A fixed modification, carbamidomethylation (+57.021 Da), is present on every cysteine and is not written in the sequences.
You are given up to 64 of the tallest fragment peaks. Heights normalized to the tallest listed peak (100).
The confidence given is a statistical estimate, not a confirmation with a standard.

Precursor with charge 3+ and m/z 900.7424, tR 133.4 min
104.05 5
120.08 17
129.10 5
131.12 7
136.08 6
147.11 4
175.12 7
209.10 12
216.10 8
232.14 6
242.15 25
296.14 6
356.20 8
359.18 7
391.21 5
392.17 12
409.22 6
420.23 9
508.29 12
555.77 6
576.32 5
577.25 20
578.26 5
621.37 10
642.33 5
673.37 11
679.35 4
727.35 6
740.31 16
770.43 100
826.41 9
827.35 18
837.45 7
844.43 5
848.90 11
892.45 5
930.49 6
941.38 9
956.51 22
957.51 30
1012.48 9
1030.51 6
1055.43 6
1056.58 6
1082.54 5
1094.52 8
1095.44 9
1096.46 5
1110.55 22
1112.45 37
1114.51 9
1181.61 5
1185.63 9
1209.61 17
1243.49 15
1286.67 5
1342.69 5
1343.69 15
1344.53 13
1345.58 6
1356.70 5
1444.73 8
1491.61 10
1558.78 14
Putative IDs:
1. AHSLVLTDSEGVFTMGNNSYGQCGR - almost certain
Formula: C112H174N34O40S2 | Theoretical neutral mass: 2699.2068 Da | Precursor error: -0.5 ppm | Backbone bonds with an ion: 19 of 24 | Neutral mass: 2699.205 Da | Residues whose order the peaks leave open: A1-H2, T7-D8, S9-G11, G21-Q22
Peaks accounted for:
175.12  y1
232.14  y2
392.17  y3
577.25  y5
740.31  y6
827.35  y7
941.38  y8
1055.43  y9
1112.45  y10
1243.49  y11
1344.53  y12
1491.61  y13
209.10  b2
296.14  b3
409.22  b4
508.29  b5
621.37  b6
837.45  b8
1110.55  b11
555.77  b11^2
1209.61  b12
1356.70  b13
1095.44  y10-17
391.21  b4-18
104.05  immonium M
120.08  immonium F
136.08  immonium Y
Apparently also in the isolation window: IQNTGTEVWPPGVCLK/2 at m/z 899.96, with y1 147.11, b2 242.15, b3 356.20, y3 420.23, y5 576.32, y6 673.37, y7 770.43, y8 956.51, y12 1342.69

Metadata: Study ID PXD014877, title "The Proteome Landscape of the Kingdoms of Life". Sample conditions: organism: Gallus gallus; fraction: high-pH fraction 7. Protease for the digest: trypsin. Tandem mass spectra were obtained on Q Exactive by means of HCD fragmentation.